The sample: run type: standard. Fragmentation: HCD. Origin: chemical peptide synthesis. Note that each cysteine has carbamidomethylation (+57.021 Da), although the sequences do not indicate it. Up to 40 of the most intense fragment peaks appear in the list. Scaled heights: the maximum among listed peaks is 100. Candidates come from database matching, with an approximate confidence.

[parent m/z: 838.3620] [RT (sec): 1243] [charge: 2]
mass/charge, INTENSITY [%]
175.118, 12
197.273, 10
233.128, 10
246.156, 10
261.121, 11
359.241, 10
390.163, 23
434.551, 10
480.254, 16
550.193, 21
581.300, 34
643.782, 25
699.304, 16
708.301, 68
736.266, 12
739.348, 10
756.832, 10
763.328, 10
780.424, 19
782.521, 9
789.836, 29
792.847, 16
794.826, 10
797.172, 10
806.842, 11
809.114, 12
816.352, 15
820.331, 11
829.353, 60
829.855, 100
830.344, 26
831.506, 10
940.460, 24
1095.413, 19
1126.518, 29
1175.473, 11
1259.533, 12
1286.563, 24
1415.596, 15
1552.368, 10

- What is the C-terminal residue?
  R, that is, arginine.

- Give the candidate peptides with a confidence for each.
  * PYECGECAKTFSAR (firm, 99%)

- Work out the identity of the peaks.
  y1 = 175.118 | a2 = 233.128 | y2 = 246.156 | b2 = 261.121 | b3 = 390.163 | y4 = 480.254 | b4 = 550.193 | y5 = 581.300 | y11++ = 643.782 | y12++ = 708.301 | y7 = 780.424 | y13++ = 789.836 | precursor-H2O++ = 829.353 | precursor-NH3++ = 829.855 | y8 = 940.460 | b9 = 1095.413 | y10 = 1126.518 | y11 = 1286.563 | y12 = 1415.596

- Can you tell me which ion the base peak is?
  m/z 829.855 represents precursor-NH3++, namely the whole peptide after loss of ammonia.

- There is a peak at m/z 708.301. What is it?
  That peak, m/z 708.301, is y12++: the last 12 residues (ECGECAKTFSAR), charge 2+.